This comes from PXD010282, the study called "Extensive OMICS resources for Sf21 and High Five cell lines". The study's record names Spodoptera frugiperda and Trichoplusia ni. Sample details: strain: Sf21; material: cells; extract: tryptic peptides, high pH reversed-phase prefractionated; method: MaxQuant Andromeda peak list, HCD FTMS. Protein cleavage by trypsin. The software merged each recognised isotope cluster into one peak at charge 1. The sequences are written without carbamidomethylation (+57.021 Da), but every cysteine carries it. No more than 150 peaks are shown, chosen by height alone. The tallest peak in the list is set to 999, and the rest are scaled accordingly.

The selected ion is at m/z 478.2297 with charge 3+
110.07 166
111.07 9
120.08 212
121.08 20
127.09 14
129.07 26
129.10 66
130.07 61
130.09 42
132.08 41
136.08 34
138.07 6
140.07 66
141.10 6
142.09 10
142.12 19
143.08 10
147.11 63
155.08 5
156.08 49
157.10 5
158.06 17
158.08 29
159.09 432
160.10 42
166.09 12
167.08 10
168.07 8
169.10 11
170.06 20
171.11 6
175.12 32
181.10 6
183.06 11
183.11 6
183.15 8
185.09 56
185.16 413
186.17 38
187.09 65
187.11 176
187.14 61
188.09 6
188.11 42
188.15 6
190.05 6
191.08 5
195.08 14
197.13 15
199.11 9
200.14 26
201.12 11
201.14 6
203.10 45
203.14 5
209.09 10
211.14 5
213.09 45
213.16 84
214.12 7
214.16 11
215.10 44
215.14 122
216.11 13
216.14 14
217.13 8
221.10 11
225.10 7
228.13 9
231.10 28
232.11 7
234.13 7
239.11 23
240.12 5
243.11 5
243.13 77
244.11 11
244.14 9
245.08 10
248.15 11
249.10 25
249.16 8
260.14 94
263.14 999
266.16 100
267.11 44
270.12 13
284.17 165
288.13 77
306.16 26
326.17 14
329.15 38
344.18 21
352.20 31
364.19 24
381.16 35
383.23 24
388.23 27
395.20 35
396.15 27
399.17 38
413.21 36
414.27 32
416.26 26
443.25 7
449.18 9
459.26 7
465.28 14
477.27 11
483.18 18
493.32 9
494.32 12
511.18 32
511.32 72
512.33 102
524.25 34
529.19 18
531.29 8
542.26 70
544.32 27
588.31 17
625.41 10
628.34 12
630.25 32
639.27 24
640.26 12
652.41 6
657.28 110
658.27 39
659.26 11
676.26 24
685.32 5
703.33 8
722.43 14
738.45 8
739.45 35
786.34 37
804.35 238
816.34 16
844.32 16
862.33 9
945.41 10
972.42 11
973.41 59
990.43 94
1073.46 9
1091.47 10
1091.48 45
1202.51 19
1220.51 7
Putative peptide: VIETWFDEEHK
Confidence in the match: high, 99%
Modifications: none
Elemental formula: C66H93N15O21
Precursor mass error: +0.2 ppm
Bonds covered: 9 of 10
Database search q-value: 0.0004
Observed mass: 1431.667 Da
Order not shown by the fragments: V1-I2
Annotation: {"147.11": "y1", "284.17": "y2", "413.21": "y3", "542.26": "y4", "657.28": "y5", "329.15": "y5++", "804.35": "y6", "990.43": "y7", "1091.48": "y8", "1220.51": "y9", "213.16": "b2", "443.25": "b4", "129.10": "y1-H2O", "130.09": "y1-NH3", "266.16": "y2-H2O", "395.20": "y3-H2O", "524.25": "y4-H2O", "639.27": "y5-H2O", "640.26": "y5-NH3", "786.34": "y6-H2O", "972.42": "y7-H2O", "973.41": "y7-NH3", "1202.51": "y9-H2O", "185.16": "a2", "203.10": "int ET-CO", "213.09": "int ET-H2O", "215.14": "int IE-CO", "231.10": "int ET", "239.11": "int EH-CO", "243.13": "int IE", "245.08": "int DE", "249.10": "int EH-H2O", "260.14": "int TW-CO", "267.11": "int EH", "270.12": "int TW-H2O", "288.13": "int TW", "326.17": "int IET-H2O", "344.18": "int IET", "396.15": "int EEH", "449.18": "int WFD", "511.18": "int DEEH", "110.07": "imm H", "120.08": "imm F", "159.09": "imm W", "111.07": "imm H isotope", "121.08": "imm F isotope", "160.10": "imm W isotope", "186.17": "a2 isotope", "214.16": "b2 isotope", "216.14": "int IE-CO isotope", "240.12": "int EH-CO isotope", "244.14": "int IE isotope"}